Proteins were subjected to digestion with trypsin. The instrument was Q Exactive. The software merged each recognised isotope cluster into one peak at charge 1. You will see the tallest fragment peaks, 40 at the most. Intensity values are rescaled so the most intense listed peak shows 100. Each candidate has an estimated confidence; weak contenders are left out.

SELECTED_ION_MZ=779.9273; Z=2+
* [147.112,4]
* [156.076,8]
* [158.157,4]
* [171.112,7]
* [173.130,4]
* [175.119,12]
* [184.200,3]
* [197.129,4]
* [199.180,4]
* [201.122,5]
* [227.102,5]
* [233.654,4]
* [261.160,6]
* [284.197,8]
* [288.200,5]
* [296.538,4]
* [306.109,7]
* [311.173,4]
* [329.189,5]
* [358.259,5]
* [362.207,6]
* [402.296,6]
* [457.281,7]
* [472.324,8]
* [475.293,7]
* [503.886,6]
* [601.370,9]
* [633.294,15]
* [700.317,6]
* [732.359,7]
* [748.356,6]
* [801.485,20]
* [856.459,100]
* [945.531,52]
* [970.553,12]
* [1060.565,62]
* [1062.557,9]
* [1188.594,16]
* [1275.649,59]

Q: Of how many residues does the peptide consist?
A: It contains 15 residues.

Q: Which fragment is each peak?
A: 171.112 b2; 173.130 int IS-CO; 175.119 y1; 201.122 int IS; 284.197 b3; 288.200 y2; 472.324 y4; 601.370 y5; 801.485 y7; 945.531 y9; 1060.565 y10; 1275.649 y12

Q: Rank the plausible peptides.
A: GLISQDGSSLEALLR
Probability correct: 0.99

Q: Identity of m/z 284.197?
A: The signal at m/z 284.197 is annotated b3: the first 3 residues (GLI), charge 1+.

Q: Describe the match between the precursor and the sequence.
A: Calc. m/z 779.9254, error +2.4 ppm.